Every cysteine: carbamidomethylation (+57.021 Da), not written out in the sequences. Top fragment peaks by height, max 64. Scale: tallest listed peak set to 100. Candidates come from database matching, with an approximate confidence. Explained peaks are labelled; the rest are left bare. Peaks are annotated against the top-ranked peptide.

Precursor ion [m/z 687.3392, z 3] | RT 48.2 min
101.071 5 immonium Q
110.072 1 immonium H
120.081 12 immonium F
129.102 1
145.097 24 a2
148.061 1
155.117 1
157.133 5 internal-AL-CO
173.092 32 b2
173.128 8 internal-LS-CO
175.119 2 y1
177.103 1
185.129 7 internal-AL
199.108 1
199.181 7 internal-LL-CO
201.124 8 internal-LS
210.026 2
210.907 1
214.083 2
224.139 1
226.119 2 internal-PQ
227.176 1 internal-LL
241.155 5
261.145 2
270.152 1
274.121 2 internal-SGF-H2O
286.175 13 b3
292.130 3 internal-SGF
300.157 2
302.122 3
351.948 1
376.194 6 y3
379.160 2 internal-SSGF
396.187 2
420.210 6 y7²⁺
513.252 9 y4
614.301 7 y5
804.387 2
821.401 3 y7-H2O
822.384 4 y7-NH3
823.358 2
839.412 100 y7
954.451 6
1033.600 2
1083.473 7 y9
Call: TALLSSGFSLEDPQTHSNR
How sure: 99%
Modified residues: none
Monoisotopic mass: 2058.9970 Da
Error: -0.6 ppm
Share of listed intensity explained: 87%
Cleavages seen: 8 of 18
From protein: Heat shock protein HSP 90-beta (Hsp90ab1, P11499)
Residues: 661-679
Organism: Mus musculus
Cleavage: one end was not made by the enzyme

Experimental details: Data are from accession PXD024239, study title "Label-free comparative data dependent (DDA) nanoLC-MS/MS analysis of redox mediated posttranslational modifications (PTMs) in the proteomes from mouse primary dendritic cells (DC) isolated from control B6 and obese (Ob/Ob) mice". The sample was obtained from Mus musculus. Splenic dendritic cells (Flt3-L expanded) lysed; reduced (TCEP), alkylated (iodoacetamide), digested with Lys-C, trypsin and Glu-C; C18 desalted. Easy nLC 1000, 120 min gradient, Q Exactive HF positive DDA top15 HCD; technical duplicates. Digestion enzyme: trypsin. The mass spectrometer used for acquisition was Q Exactive HF.